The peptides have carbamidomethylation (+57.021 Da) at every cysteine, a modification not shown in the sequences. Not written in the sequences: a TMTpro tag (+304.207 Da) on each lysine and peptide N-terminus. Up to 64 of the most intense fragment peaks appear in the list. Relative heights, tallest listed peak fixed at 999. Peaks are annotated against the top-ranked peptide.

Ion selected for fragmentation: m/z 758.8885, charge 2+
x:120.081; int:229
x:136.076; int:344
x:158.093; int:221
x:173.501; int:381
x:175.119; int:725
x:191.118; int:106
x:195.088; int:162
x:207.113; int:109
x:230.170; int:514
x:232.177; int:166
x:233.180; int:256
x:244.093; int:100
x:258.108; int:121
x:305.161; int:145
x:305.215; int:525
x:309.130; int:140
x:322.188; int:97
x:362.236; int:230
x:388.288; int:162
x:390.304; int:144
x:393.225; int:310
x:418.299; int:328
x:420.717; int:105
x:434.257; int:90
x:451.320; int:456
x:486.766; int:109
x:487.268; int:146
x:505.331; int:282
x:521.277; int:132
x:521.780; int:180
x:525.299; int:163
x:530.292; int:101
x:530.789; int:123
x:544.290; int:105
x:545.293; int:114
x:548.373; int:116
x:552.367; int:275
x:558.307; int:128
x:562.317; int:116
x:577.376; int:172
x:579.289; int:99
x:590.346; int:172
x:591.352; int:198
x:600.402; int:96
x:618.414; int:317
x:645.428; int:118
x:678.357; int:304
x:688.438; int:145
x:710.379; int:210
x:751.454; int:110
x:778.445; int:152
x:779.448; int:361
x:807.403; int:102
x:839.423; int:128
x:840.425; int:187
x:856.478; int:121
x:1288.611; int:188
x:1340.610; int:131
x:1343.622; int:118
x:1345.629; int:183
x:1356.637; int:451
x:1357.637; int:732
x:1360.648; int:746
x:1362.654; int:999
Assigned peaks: 120.08 [F immonium]; 136.08 [Y immonium]; 158.09 [y1-NH3]; 175.12 [y1]; 258.11 [int(GEA)]; 305.16 [y2-NH3]; 305.22 [cleaved tag]; 322.19 [y2]; 362.24 [b1]; 393.23 [y3]; 525.30 [b2]; 579.29 [y5]; 678.36 [y6]; 710.38 [b4]; 807.40 [y7]; 839.42 [b5]
Candidate sequences:
  GYANEVGEAFR	0.99
Mods: only the fixed ones; Mass error: -1.2 ppm; Intensity explained: 27%; Cleavages seen: 8 of 10; Protein match: Mitochondrial fission process protein 1 (Mtfp1, A0ABK0M5K9); Protein's organism: Rattus norvegicus; Residues the ladder does not order: A3-N4, G7-E8

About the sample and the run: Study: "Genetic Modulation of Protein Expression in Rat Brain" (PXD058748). Species: Rattus norvegicus. Sample conditions: material: whole brain. Digestion: trypsin. The instrument in this experiment was Orbitrap Fusion; ions were fragmented by HCD.